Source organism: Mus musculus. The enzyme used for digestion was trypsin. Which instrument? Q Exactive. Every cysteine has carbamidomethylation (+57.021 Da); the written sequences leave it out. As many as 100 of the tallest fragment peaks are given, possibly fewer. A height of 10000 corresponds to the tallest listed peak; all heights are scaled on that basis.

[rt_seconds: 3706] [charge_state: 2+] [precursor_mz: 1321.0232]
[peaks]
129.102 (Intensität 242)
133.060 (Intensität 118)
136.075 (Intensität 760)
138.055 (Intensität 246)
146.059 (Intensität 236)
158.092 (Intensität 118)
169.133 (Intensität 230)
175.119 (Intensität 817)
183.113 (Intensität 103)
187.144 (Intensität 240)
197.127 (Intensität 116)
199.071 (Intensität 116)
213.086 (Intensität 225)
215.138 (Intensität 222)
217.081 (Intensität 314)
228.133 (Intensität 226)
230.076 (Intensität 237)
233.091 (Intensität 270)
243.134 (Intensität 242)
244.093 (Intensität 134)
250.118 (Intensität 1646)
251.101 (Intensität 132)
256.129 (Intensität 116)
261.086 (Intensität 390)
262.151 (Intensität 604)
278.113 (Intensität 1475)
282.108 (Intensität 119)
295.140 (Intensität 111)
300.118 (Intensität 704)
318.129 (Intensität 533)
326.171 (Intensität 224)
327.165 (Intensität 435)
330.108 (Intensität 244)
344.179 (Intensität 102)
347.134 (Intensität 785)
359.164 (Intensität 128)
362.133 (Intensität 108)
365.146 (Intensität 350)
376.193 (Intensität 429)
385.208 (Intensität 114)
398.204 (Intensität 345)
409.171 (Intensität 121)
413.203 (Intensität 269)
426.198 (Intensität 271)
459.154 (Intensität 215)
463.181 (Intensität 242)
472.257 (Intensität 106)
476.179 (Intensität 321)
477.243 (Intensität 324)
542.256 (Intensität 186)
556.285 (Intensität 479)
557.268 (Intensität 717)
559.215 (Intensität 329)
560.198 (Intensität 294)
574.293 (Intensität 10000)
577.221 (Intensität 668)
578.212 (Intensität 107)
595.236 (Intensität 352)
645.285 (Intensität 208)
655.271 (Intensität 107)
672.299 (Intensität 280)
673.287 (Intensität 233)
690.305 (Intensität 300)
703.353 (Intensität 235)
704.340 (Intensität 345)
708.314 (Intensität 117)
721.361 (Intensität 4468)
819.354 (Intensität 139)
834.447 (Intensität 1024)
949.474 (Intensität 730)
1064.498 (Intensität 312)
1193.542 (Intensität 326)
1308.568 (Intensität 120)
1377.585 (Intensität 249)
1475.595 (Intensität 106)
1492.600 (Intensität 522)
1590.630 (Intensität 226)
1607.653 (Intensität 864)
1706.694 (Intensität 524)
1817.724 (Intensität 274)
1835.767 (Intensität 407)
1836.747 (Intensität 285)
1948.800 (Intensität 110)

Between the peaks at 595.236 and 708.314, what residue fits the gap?
The spacing comes out at 113.078. That corresponds to leucine or isoleucine (L/I), residue mass 113.084.

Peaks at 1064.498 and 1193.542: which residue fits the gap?
For a gap of 129.044, the match is glutamate (E), with residue mass 129.043.

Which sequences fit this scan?
NYSETIEVDDS(+79.97)DEDDIFPTNSR (99%)

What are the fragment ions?
175.119: y1, 262.151: y2, 376.193: y3, 477.243: y4, 574.293: y5, 721.361: y6, 834.447: y7, 949.474: y8, 1064.498: y9, 1193.542: y10, 1308.568: y11, 278.113: b2, 365.146: b3, 595.236: b5, 708.314: b6, 158.092: y1-NH3, 359.164: y3-NH3, 556.285: y5-H2O, 557.268: y5-NH3, 703.353: y6-H2O, 704.340: y6-NH3, 1377.585: y12-H3PO4, 1607.653: y14-H3PO4, 1835.767: y16-H3PO4, 261.086: b2-NH3, 347.134: b3-H2O, 476.179: b4-H2O, 577.221: b5-H2O, 578.212: b5-NH3, 690.305: b6-H2O, 819.354: b7-H2O, 250.118: a2, 187.144: internal-TI-CO, 197.127: internal-TI-H2O, 199.071: internal-SE-H2O, 215.138: internal-TI, 217.081: internal-SE, 233.091: internal-YS-H2O, 243.134: internal-IE, 251.101: internal-YS, 300.118: internal-SET-H2O, 318.129: internal-SET, 326.171: internal-ETI-H2O, 344.179: internal-ETI, 136.075: immonium Y

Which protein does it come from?
Double-strand break repair protein MRE11 (Mre11, Q61216), residues 638 to 659.

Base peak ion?
It is y5 at m/z 574.293: the last 5 residues (PTNSR), charge 1+.

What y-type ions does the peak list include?
y1, y2, y3, y4, y5, y6, y7, y8, y9, y10 and y11.

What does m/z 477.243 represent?
The m/z 477.243 peak is y4, meaning the last 4 residues (TNSR), charge 1+.